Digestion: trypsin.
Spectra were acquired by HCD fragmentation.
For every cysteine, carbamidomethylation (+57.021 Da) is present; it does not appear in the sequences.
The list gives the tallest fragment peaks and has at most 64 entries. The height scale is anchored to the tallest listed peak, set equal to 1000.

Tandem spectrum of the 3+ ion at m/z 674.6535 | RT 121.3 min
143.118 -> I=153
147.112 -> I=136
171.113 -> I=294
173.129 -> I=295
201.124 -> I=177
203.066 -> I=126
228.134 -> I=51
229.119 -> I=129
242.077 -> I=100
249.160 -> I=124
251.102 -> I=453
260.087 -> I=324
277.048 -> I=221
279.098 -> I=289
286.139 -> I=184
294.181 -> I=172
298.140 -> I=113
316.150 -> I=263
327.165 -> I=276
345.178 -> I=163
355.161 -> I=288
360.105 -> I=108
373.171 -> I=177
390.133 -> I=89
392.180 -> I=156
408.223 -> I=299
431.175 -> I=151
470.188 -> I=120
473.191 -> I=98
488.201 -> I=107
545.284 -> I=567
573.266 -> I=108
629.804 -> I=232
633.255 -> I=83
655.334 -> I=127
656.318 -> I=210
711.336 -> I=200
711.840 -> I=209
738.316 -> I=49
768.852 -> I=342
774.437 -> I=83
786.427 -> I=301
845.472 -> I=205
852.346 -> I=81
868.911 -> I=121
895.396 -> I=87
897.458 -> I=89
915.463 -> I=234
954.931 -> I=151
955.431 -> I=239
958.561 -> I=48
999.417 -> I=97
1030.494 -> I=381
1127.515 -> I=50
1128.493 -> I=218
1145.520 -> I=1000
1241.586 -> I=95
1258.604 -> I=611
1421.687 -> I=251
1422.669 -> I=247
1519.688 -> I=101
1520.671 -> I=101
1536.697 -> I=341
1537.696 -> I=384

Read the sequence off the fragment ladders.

Taking the precursor at m/z 674.6535 with its charge of 3+, we get a neutral mass of 2020.939 Da.

The y ions, taken from the C-terminus, build up from water plus a proton (19.018):
y1 147.112: +128.094 = K
y2 294.181: +147.069 = F
y3 408.223: +114.042 = N
y4 545.284: +137.061 = H
y6 786.427: +241.143 = a gap consistent with L/I + Q
y7 915.463: +129.036 = E
y8 1030.494: +115.031 = D
y9 1145.520: +115.026 = D
y10 1258.604: +113.084 = L/I
y11 1421.687: +163.083 = Y
y12 1536.697: +115.010 = D
Gap between the last y ion and the whole peptide (MH+): 485.25 = an unassigned stretch

b ladder (N-terminus first), start = proton (1.007):
b2 171.113: +170.106 = a gap consistent with A + V, or G + L/I
b3 286.139: +115.026 = D
b4 373.171: +87.032 = S

Given the precursor mass, the b ion at 373.171 and the y ion at 1536.697 break bonds that are 113.09 apart: L/I

Putting the steps together: [gap 170.106]DSLDYLDDE[gap 241.143]HNFK. This is not a full sequence. Read L as L or I.

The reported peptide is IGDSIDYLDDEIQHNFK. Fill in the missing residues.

170.106 = IG (calculated 170.106)
241.143 = IQ (calculated 241.143)
The whole peptide comes to 2020.938 Da, against 2020.939 measured.

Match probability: 99%
Labelled peaks:
143.118: a2
147.112: y1
171.113: b2
173.129: int SI-CO
201.124: int SI
203.066: int DS
229.119: int ID
242.077: int GDS-H2O
251.102: int DY-CO
260.087: int GDS
279.098: int DY
286.139: b3
294.181: y2
298.140: int DSI-H2O
316.150: int DSI
345.178: a4
355.161: b4-H2O
360.105: int DDE
373.171: b4
392.180: int IDY
408.223: y3
431.175: int DSID
545.284: y4
573.266: y9^2+
629.804: y10^2+
656.318: y5-NH3
711.336: y11^2+
711.840: y11^2+ 13C
768.852: y12^2+
786.427: y6
868.911: y14^2+
897.458: y7-H2O
915.463: y7
954.931: y16^2+
955.431: y16^2+ 13C
1030.494: y8
1127.515: y9-H2O
1128.493: y9-NH3
1145.520: y9
1241.586: y10-NH3
1258.604: y10
1421.687: y11
1519.688: y12-NH3
1536.697: y12
1537.696: y12 13C